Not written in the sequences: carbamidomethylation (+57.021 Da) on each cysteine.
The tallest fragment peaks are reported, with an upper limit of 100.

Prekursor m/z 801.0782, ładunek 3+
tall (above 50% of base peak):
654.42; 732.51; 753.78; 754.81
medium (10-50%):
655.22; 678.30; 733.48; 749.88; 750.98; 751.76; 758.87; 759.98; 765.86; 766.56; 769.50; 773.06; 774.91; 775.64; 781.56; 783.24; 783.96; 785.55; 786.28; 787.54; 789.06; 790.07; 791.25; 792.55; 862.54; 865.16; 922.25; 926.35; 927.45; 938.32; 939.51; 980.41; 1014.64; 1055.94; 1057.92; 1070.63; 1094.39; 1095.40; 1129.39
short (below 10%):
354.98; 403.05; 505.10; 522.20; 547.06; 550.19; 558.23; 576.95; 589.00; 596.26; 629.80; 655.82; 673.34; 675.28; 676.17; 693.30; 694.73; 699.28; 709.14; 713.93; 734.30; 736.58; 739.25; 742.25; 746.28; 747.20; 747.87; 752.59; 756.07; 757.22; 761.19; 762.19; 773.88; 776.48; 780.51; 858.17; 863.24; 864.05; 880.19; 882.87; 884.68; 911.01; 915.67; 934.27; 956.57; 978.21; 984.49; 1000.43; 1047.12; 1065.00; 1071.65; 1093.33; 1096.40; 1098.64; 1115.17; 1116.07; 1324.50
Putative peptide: TADDFQIFRPPQQAIDVVNAR
Probability: 99%
Modifications: none; Elemental formula: C106H165N31O33; Matched intensity: 31%; Protein match: Ciliary microtubule inner protein 2A-C-like domain-containing protein (PMACD_LOCUS5777, A0A821RBY9); Residues: 57-77; Neutral mass: 2400.213 Da; Order not shown by the fragments: T1-A2, I7-F8, P11-Q13, V17-R21
Fragment assignments: [(403.05, "b4"), (550.19, "b5"), (558.23, "y5"), (596.26, "b10 2+"), (654.42, "y12 2+"), (673.34, "y6"), (678.30, "b6"), (732.51, "y13 2+"), (769.50, "y7-NH3"), (773.06, "b13 2+"), (786.28, "y7"), (862.54, "y15 2+"), (865.16, "b15 2+"), (938.32, "b8"), (1000.43, "y17 2+"), (1057.92, "y18 2+"), (1094.39, "b9"), (1095.40, "b9 13C"), (1115.17, "y19 2+")]

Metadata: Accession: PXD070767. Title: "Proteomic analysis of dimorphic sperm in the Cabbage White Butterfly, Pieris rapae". The sample originates from Pieris rapae rapae. Recorded for this sample: health: wild-caught adult male. Protease used: trypsin. Acquisition details: instrument Orbitrap Fusion Lumos, fragmentation CID. The fragment scans are low resolution (about ±0.5 m/z).